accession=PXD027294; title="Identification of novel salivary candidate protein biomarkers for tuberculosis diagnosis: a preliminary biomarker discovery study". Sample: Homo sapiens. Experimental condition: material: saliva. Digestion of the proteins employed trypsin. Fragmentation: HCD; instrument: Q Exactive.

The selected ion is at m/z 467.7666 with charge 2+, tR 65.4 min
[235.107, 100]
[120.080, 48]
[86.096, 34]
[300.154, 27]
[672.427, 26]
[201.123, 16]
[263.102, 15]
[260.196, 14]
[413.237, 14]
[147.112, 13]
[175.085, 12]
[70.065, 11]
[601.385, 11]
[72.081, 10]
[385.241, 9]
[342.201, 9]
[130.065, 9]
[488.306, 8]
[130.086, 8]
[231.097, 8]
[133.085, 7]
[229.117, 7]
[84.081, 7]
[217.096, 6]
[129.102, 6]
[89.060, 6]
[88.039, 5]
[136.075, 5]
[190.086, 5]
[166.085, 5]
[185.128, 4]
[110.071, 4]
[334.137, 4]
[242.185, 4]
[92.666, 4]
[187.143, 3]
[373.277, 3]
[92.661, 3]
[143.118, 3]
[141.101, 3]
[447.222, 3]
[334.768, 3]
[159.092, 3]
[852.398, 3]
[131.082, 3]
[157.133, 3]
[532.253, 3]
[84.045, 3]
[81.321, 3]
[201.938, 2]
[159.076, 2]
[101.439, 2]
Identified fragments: {"84.081": "K-NH3 immonium", "86.096": "L/I immonium", "88.039": "a1", "120.080": "F immonium", "129.102": "y1-H2O", "130.086": "y1-NH3", "147.112": "y1", "157.133": "internal AI-CO", "185.128": "internal AI", "201.123": "internal ID-CO", "229.117": "internal ID", "235.107": "a2", "242.185": "y2-H2O", "260.196": "y2", "263.102": "b2", "300.154": "internal AID", "334.137": "b3", "342.201": "internal IDI", "373.277": "y3", "413.237": "internal AIDI", "447.222": "b4", "488.306": "y4", "601.385": "y5", "672.427": "y6"}
Top hit: DFAIDIIK
Assignment confidence: 99%
Modified residues: none
Chemical formula: C44H71N9O13
Error: +1.6 ppm
Source protein: Inorganic pyrophosphatase (PPA1, Q15181)
Species: Homo sapiens
Order not fixed by the main ion series: D1-F2